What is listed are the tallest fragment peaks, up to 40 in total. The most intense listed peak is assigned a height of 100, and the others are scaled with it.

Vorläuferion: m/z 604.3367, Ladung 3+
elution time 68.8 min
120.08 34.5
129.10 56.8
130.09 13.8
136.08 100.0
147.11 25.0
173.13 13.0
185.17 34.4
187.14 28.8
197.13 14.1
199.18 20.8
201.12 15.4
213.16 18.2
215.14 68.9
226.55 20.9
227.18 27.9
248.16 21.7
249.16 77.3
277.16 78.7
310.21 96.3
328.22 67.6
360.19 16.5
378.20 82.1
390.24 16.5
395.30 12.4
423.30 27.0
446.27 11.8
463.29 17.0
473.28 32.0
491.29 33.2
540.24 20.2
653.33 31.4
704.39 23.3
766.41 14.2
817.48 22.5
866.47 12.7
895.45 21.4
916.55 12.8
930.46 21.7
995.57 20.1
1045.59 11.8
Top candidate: HTATEILEVLVNKDTK
Certainty: secure
Calculated monoisotopic mass: 1809.9836 Da; Intensity explained: 26%; Bond coverage: 9 of 15; Protein: DUF155 domain-containing protein (Ferpe_0916, H9UBY4); Protein's organism: Fervidobacterium pennivorans
Peak identities:
  129.10 y1-H2O
  130.09 y1-NH3
  147.11 y1
  248.16 y2
  473.28 y4-H2O
  491.29 y4
  540.24 b5
  653.33 b6
  704.39 y6
  766.41 b7
  817.48 y7
  895.45 b8
  916.55 y8
  1045.59 y9

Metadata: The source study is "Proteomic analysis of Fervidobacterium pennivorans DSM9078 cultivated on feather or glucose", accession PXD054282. Derived from Fervidobacterium pennivorans DSM 9078. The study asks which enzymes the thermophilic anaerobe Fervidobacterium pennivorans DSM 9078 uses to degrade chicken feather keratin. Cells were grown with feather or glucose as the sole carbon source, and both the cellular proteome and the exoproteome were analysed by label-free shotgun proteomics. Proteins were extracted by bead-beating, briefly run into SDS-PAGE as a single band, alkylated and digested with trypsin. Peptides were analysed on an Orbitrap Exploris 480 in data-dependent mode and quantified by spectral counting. Conditions of this sample: strain: DSM 9078; genome: CP003260. enzyme=trypsin. Acquisition instrument: Orbitrap Exploris 480.